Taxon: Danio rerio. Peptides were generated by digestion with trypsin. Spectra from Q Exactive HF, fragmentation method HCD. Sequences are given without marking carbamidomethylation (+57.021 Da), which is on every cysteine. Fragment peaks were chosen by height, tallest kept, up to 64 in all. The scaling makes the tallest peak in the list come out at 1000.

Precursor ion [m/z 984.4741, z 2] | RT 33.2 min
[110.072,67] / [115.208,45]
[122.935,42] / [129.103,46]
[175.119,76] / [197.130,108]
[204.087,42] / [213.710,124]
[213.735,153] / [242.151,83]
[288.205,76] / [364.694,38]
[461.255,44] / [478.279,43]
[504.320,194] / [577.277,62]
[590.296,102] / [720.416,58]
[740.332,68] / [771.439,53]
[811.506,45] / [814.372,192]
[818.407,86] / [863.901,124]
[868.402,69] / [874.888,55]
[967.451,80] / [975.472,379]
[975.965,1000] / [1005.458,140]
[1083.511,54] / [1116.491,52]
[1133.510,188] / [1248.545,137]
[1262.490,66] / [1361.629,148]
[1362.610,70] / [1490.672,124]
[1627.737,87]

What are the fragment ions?
975.97 [p-NH3++], 975.47 [p-H2O++], 814.37 [y12++], 1133.51 [y8], 1361.63 [y10], 1005.46 [y7], 1248.55 [y9], 1490.67 [y11], 863.90 [y13++], 590.30 [b5-NH3], 1627.74 [y12], 818.41 [b7-NH3], 242.15 [b2], 175.12 [y1], 288.21 [y2], 868.40 [y6], 740.33 [y5], 110.07 [imm(H)], 577.28 [y4], 720.42 [b6], 1083.51 [b9-NH3], 1116.49 [y8-NH3], 461.26 [b4-NH3], 478.28 [b4]

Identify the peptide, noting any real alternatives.
QLVHELDQHQYCELR, high, 99%

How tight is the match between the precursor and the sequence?
From the calculated m/z, 984.4732, an error of +0.9 ppm follows.

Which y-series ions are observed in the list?
y1, y2, y4, y5, y6, y7, y8, y9, y10, y11, y12 and y13.